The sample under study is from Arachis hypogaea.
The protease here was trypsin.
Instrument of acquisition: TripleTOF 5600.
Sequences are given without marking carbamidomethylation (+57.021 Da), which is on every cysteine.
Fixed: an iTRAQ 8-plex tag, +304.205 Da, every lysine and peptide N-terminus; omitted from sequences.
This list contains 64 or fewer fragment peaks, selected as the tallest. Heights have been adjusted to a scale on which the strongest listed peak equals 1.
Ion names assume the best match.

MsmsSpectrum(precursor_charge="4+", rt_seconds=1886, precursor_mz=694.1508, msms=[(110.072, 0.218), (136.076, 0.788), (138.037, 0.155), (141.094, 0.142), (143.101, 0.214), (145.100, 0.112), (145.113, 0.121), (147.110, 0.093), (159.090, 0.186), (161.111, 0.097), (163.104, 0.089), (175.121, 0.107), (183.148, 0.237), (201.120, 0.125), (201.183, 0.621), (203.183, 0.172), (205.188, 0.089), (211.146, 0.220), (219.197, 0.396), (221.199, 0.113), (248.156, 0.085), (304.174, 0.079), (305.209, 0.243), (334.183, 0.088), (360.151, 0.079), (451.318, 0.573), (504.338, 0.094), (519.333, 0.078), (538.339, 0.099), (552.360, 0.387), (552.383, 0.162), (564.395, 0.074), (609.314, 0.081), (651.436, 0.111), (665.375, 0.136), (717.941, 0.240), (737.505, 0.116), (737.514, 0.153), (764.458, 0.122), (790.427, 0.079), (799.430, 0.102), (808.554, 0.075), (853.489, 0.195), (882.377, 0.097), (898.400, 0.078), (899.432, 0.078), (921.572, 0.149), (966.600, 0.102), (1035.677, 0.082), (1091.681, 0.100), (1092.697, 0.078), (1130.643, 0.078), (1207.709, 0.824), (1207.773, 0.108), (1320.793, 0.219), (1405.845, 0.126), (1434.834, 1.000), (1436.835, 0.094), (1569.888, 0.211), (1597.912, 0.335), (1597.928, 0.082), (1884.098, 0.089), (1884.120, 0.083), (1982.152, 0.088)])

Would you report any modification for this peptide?
No.

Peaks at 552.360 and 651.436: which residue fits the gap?
The match is valine (V): gap 99.076, residue mass 99.068.

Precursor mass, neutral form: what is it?
2772.574 Da, where the mass equals 4 times (m/z − 1.00728).

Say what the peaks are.
ion	m/z
Y immonium	136.076
int. PL-CO	183.148
int. PL	211.146
y1+	451.318
b6-NH3++	538.339
y2+	552.360
y3+	651.436
b9++	717.941
b1+	737.514
b2+	808.554
y5+	853.489
b5+	1035.677
b6+	1092.697
b7+	1207.709
b8+	1320.793
b9+	1434.834
b10+	1597.912

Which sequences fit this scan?
1. KAGGLGDLNYPLISDVTK	firm, 99%

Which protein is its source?
thioredoxin-dependent peroxiredoxin (Ahy_A02g005667, A0A445E7Y2), residues 162 to 179.

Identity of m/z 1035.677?
m/z 1035.677 = b5+; the first 5 residues (KAGGL), charge 1+.

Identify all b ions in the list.
b1, b2, b5, b6, b7, b8, b9 and b10.